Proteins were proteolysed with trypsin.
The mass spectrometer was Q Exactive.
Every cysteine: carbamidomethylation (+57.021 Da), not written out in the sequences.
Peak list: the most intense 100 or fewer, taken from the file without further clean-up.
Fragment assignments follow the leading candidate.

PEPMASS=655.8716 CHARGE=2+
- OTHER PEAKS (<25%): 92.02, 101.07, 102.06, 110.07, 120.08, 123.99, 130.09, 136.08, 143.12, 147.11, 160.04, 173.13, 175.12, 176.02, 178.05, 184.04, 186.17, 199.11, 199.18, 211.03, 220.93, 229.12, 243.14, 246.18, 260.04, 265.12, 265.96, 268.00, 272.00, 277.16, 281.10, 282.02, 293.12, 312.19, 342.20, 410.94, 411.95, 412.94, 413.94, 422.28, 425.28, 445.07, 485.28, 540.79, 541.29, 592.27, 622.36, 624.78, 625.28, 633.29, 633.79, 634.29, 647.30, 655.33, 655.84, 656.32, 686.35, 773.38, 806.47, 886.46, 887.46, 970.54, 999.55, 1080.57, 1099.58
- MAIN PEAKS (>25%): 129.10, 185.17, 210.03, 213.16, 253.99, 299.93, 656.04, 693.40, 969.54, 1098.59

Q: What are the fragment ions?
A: 147.11 y1, 422.28 y3, 622.36 y5, 693.40 y6, 806.47 y7, 969.54 y8, 485.28 y8^2, 1098.59 y9, 213.16 b2, 342.20 b3, 129.10 y1-18, 130.09 y1-17, 1080.57 y9-18, 540.79 y9-18^2, 185.17 a2, 102.06 immonium E, 120.08 immonium F, 136.08 immonium Y, 186.17 a2 isotope, 541.29 y9-18^2 isotope, 970.54 y8 isotope

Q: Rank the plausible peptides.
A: {"LVEYLAAEFKK": "99%"}
Apparently also in the isolation window: TPLIISGPLEDR [z=2] - 175.12 y1, 199.11 b2, 312.19 b3, 425.28 b4, 686.35 y6, 886.46 y8, 999.55 y9